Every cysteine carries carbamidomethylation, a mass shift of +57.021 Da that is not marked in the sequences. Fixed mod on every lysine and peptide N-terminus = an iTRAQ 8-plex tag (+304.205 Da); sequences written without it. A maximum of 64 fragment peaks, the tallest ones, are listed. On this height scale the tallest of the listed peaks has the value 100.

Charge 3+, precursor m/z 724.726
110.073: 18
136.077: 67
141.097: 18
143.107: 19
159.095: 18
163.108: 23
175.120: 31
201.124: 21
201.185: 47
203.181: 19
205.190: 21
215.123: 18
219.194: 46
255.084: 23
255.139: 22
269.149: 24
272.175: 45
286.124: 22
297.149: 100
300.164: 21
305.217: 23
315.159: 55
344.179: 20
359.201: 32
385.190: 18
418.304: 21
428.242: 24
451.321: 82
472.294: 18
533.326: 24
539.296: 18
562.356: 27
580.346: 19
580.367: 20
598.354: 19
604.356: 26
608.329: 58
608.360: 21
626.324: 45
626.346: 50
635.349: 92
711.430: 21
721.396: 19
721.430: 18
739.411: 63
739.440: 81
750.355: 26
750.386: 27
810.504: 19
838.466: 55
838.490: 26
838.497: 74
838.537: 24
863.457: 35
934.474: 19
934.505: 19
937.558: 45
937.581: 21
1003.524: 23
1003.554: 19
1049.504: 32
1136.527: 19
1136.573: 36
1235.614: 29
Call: SFSLVVVSDALDYLSPR
How sure: very high
Elemental formula: C92[13C]7H158N23[15N]O30; Theoretical neutral mass: 2171.1781 Da; Share of listed intensity explained: 38%; Cleavages seen: 13 of 16; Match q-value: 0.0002; Neutral mass: 2171.156 Da; Stretches of unproven order: S1-S3, S8-D9
Matched peaks: 136.077: imm. Y, 175.120: y1, 272.175: y2, 359.201: y3, 472.294: y4, 598.354: a3, 608.329: b3-H2O, 626.346: b3, 635.349: y5, 721.430: b4-H2O, 739.440: b4, 750.386: y6, 810.504: a5, 838.497: b5, 863.457: y7, 934.505: y8, 937.558: b6, 1136.573: y10, 1235.614: y11

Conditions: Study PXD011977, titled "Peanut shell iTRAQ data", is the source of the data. Material from Arachis hypogaea was analysed. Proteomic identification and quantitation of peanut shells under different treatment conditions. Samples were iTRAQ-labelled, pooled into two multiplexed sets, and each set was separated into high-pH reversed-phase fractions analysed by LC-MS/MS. Sample details: run type: fraction series; material: shell; extract: high-pH reversed-phase peptide fraction; itraq channels: mixed treatment conditions. Peptides were generated by digestion with trypsin. Run on TripleTOF 5600.